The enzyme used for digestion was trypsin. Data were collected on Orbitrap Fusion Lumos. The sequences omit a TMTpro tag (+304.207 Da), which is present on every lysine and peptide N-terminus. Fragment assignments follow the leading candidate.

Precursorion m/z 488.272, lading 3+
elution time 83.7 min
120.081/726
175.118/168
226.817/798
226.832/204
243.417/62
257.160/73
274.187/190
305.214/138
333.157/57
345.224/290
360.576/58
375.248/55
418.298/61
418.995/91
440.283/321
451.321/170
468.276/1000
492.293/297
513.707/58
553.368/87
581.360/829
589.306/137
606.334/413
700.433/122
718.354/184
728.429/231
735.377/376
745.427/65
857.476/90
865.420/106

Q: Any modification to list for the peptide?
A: No, there is none to report.

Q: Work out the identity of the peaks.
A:
175.118 → y1 +R
274.187 → y2 +V
345.224 → y3 +A
492.293 → y4 +F
606.334 → y5 +N
735.377 → y6 +E
468.276 → b1 +Y
581.360 → b2 +L
728.429 → b3 +F
857.476 → b4 +E
257.160 → y2-NH3
589.306 → y5-NH3
718.354 → y6-NH3
865.420 → y7-NH3
440.283 → a1
553.368 → a2
700.433 → a3
333.157 → int NFA
120.081 → immonium F
305.214 → tag ion

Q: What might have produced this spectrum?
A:
1. YLFENFAVR 0.99

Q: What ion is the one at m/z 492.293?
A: Identity of m/z 492.293: y4 - the last 4 residues (FAVR), charge 1+.

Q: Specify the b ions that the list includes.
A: b1, b2, b3 and b4.